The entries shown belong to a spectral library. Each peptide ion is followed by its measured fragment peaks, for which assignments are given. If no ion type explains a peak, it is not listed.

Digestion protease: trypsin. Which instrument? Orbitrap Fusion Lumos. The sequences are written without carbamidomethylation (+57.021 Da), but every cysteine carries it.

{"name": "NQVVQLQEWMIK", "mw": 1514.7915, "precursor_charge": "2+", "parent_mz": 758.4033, "masses": [243.11, 342.18, 1174.63, 226.08, 1075.56, 947.50, 577.32, 1058.54, 1273.70, 706.36, 391.24, 325.15, 834.41, 817.40, 258.11, 147.11, 228.13, 260.20, 444.18, 441.25, 242.15, 371.19, 129.10, 499.25, 575.23, 159.09, 370.21, 225.10, 101.07, 318.13, 130.09, 1057.55, 424.22, 353.18, 341.22, 214.15, 316.13], "heights": [999, 534, 400, 294, 262, 256, 241, 154, 148, 119, 117, 114, 104, 102, 95, 87, 84, 71, 71, 58, 53, 52, 50, 47, 44, 43, 39, 35, 34, 33, 33, 31, 31, 30, 29, 27, 24], "label": ["b2", "b3", "y9", "b2-NH3", "y8", "y7", "y4", "y8-NH3", "y10", "y5", "y3", "b3-NH3", "y6", "y6-NH3", "QE internal", "y1", "QV internal", "y2", "QEW internal", "b4", "QL internal", "LQE internal", "y1-H2O", "QLQE internal", "QEWM internal", "immonium W", "QLQ internal", "b2-H2O", "immonium Q", "WM internal", "y1-NH3", "y8-H2O", "b4-NH3", "LQE-H2O internal", "VQL internal", "QL-CO internal", "EW internal"]}
How sure: high, 99%

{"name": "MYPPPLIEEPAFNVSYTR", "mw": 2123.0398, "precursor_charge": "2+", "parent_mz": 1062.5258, "masses": [1732.89, 1054.53, 1829.94, 1312.61, 1635.83, 1183.58, 1425.70, 267.12, 211.14, 421.28, 183.15, 405.25, 679.36, 308.20, 1538.79, 518.33, 195.11, 295.11, 550.32, 167.12, 324.23, 453.27, 175.12, 739.37, 818.42, 526.26, 886.44, 957.47, 136.08, 1037.52, 1294.62, 858.45, 259.09, 259.14, 372.18, 104.05, 243.13, 169.10], "heights": [999, 550, 344, 291, 284, 162, 143, 114, 95, 70, 65, 60, 58, 58, 54, 53, 53, 52, 43, 38, 29, 25, 25, 25, 23, 22, 22, 21, 18, 17, 16, 14, 14, 14, 12, 11, 11, 10], "label": ["y15", "y9", "y16", "y11", "y14", "y10", "y12", "a2", "PL internal", "PPLI internal", "PL-CO internal", "PPPL internal", "PPLIEE internal", "PPL internal", "y13", "PPPLI internal", "PP internal", "b2", "PPLIE internal", "PP-CO internal", "PLI internal", "PLIE internal", "y1", "y6", "y14++", "y4", "y7", "y8", "immonium Y", "y9-NH3", "y11-H2O", "y15-NH3++", "EE internal", "y2-NH3", "IEE internal", "immonium M", "IE internal", "PA internal"]}
How sure: high, 99%

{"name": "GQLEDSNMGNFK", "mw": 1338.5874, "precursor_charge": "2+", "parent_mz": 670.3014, "masses": [186.09, 912.39, 1041.43, 1154.51, 169.06, 797.36, 465.25, 1023.42, 596.29, 299.17, 120.08, 215.14, 243.13, 710.33, 294.18, 408.22, 147.11, 129.10, 894.37, 303.11, 282.14, 158.09, 317.11, 276.17, 358.16, 693.30, 391.20, 780.33, 102.05, 101.07], "heights": [999, 613, 555, 507, 428, 333, 276, 182, 173, 159, 146, 129, 122, 119, 105, 95, 66, 59, 48, 42, 42, 41, 39, 38, 36, 34, 31, 30, 21, 20], "label": ["b2", "y8", "y9", "y10", "b2-NH3", "y7", "y4", "y9-H2O", "y5", "b3", "immonium F", "LE-CO internal", "LE internal", "y6", "y2", "y3", "y1", "y1-H2O", "y8-H2O", "NMG internal", "b3-NH3", "a2", "DSN internal", "y2-H2O", "LED internal", "y6-NH3", "y3-NH3", "y7-NH3", "immonium E", "immonium Q"]}
How sure: high, 99%